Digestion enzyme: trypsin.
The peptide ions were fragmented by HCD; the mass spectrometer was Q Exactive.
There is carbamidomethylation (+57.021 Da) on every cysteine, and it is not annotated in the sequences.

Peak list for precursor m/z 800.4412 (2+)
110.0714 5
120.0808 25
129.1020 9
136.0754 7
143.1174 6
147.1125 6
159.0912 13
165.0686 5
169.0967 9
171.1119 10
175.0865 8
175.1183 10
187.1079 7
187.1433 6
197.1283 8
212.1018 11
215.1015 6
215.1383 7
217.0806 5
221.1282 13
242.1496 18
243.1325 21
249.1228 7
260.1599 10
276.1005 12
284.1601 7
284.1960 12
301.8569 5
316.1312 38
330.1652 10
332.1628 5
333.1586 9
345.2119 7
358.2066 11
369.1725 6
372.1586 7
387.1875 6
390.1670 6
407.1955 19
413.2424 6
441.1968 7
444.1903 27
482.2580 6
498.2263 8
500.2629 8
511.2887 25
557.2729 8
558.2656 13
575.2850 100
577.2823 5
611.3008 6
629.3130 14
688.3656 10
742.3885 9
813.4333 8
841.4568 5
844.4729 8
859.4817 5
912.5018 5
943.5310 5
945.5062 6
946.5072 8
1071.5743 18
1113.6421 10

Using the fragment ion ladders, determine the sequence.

The uncharged mass of the precursor at m/z 800.4412 (2+) is 1598.868 Da.

y ladder, read from the C-terminal end, beginning with water plus a proton (19.018):
y2 260.1599: +241.1421 = a gap consistent with L/I + Q
y3 407.1955: +147.0356 = M(+15.99)
y5 575.2850: +168.0895 = a gap consistent with A + P
y6 688.3656: +113.0806 = L/I
Subtract the last y ion from the whole peptide (MH+): 911.51 = a gap of unknown composition

Series: b; read from: N-terminus; start: a proton (1.007):
b2 171.1119: +170.1046 = a gap consistent with A + V, or G + L/I
b3 284.1960: +113.0841 = L/I
b4 413.2424: +129.0464 = E
b5 500.2629: +87.0205 = S
b6 629.3130: +129.0501 = E
b7 742.3885: +113.0755 = L/I
b8 841.4568: +99.0683 = V
b9 912.5018: +71.0450 = A

What the steps support is (170.1046 Da)LESELVAL(168.0895 Da)M(+15.99)(241.1421 Da); they leave the rest open. L = Leu or Ile.

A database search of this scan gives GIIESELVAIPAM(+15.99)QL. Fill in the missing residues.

- GI: calculated 170.106, observed 170.1046
- PA: calculated 168.090, observed 168.0895
- QL: calculated 241.143, observed 241.1421
Peptide mass: 1598.859 Da (calculated).

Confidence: 99%
Assignments: 575.29 y5 | 316.13 PAM(+15.99) internal | 444.19 PAM(+15.99)Q internal | 511.29 y5-CH4SO | 243.13 y2-NH3 | 407.20 y3 | 242.15 y2-H2O | 629.31 b6 | 558.27 y5-NH3 | 284.20 b3 | 688.37 y6 | 260.16 y2 | 171.11 b2 | 330.17 IES internal | 742.39 b7 | 500.26 b5 | 413.24 b4 | 143.12 a2 | 611.30 b6-H2O | 390.17 y3-NH3 | 482.26 b5-H2O | 912.50 b9 | 841.46 b8